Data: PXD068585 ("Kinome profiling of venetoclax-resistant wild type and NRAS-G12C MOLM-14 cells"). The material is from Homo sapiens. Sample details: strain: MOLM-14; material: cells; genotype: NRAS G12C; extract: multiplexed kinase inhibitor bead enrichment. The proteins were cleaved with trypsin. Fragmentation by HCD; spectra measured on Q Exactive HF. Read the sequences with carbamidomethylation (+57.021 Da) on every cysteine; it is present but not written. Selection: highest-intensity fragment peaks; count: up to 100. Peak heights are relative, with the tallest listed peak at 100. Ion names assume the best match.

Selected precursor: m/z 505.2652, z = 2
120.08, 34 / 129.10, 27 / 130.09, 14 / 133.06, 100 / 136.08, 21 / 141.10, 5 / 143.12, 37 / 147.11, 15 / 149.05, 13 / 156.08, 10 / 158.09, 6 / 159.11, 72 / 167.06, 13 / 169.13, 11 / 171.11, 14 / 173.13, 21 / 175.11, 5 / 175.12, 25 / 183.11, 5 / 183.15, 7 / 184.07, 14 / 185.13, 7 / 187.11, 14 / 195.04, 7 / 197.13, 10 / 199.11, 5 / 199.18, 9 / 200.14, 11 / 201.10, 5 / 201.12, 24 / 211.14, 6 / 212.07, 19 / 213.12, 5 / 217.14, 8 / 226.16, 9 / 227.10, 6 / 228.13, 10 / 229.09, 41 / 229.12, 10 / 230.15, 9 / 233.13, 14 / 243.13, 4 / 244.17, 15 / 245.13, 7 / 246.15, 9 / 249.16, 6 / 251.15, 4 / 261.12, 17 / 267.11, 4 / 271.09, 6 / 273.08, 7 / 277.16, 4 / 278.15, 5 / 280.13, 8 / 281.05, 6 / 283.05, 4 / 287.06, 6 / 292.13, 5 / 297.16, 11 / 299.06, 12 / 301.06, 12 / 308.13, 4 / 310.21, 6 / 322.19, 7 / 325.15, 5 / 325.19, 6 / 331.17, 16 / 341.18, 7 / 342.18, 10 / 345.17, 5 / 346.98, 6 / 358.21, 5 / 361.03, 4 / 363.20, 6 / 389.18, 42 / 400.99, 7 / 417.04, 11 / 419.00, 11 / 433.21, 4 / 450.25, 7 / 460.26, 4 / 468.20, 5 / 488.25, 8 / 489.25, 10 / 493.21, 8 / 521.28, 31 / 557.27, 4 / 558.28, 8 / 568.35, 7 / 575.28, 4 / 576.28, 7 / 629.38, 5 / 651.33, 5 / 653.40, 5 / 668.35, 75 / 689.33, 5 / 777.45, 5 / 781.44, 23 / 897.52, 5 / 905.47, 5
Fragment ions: 120.08 -> Imm-F, 158.09 -> y1-NH3, 175.12 -> y1, 201.10 -> a2, 212.07 -> b2-NH3, 229.09 -> b2, 322.19 -> y2, 325.15 -> b3-NH3, 342.18 -> b3, 450.25 -> y3, 460.26 -> internal-IFAQ, 521.28 -> y4, 651.33 -> y5-NH3, 668.35 -> y5, 781.44 -> y6
Rank 1: NNIFAQFR
Assignment confidence: high, 99%
Other candidates: none
PTMs: none | Calculated mass: 1008.5141 Da | Precursor mass error: +1.7 ppm | Backbone bonds with an ion: 6 of 7 | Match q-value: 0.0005 | From protein: Exocyst complex component 6 (EXOC6, Q8TAG9) | Order not fixed by the main ion series: none